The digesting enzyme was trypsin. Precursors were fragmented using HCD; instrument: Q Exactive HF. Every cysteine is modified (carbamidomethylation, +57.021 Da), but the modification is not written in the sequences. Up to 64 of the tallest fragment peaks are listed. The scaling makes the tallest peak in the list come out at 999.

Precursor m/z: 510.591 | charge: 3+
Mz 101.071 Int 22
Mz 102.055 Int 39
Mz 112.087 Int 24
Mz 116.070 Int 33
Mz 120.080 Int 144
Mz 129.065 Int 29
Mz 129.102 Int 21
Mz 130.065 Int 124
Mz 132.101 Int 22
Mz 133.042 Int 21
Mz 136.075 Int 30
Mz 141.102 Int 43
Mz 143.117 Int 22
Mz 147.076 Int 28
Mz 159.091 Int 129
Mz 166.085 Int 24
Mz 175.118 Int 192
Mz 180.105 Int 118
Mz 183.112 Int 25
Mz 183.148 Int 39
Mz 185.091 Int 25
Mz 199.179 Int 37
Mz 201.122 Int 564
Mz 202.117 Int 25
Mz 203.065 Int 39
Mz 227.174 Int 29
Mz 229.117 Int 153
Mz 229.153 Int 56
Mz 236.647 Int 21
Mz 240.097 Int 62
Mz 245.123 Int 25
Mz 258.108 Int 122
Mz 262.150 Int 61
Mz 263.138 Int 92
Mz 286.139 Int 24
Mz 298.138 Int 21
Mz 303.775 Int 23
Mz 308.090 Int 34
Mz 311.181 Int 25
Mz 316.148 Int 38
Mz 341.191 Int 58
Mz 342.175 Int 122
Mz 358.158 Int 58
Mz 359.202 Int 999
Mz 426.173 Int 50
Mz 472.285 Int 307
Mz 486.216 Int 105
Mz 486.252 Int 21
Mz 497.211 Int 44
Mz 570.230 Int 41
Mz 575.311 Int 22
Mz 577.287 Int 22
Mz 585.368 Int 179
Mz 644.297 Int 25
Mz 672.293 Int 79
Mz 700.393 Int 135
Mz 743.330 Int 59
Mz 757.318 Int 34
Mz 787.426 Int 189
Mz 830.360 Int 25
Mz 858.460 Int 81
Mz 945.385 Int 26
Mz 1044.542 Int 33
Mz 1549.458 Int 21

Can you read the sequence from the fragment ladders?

Precursor: m/z 510.591; charge: 3+; neutral mass: 1528.751 Da.

y-ion series, C-terminus onward, starting at 19.018 (water plus a proton):
y1 175.118: +156.100 = R
y2 262.150: +87.032 = S
y3 359.202: +97.052 = P
y4 472.285: +113.083 = L/I
y5 585.368: +113.083 = L/I
y6 700.393: +115.025 = D
y7 787.426: +87.033 = S
y8 858.460: +71.034 = A
y9 1044.542: +186.082 = W
Going from the last y ion to the whole peptide (MH+): 485.22 = a gap, left open

From the N-terminus, the b series, with one proton (1.007) as its origin:
b2 229.117: +228.110 = a mass that would fit D + L/I, or E + V, or M + P
b3 358.158: +129.041 = E
b4 486.216: +128.058 = Q
b5 672.293: +186.077 = W
b6 743.330: +71.037 = A
b7 830.360: +87.030 = S
b8 945.385: +115.025 = D

Result: <gap 228.110>EQWASDLLPSR, incomplete where a mass is shown. Read L as L or I.

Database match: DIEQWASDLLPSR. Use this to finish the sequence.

228.110: DI, 228.111 by calculation
Whole peptide: calculated 1528.752 Da, measured 1528.751.

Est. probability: 99%
Assigned peaks:
101.07	imm(Q)
102.06	imm(E)
112.09	imm(R-17)
159.09	imm(W)
175.12	y1
180.11	y3^2
185.09	int PS
199.18	int LL-28
201.12	a2
203.07	int SD
227.17	int LL
229.12	b2
236.65	y4^2
240.10	int EQ-18
245.12	y2-17
258.11	int EQ
262.15	y2
298.14	int SDL-18
316.15	int SDL
341.19	y3-18
342.18	y3-17
358.16	b3
359.20	y3
472.29	y4
486.22	b4
585.37	y5
644.30	a5
672.29	b5
700.39	y6
743.33	b6
787.43	y7
830.36	b7
858.46	y8
945.39	b8
1044.54	y9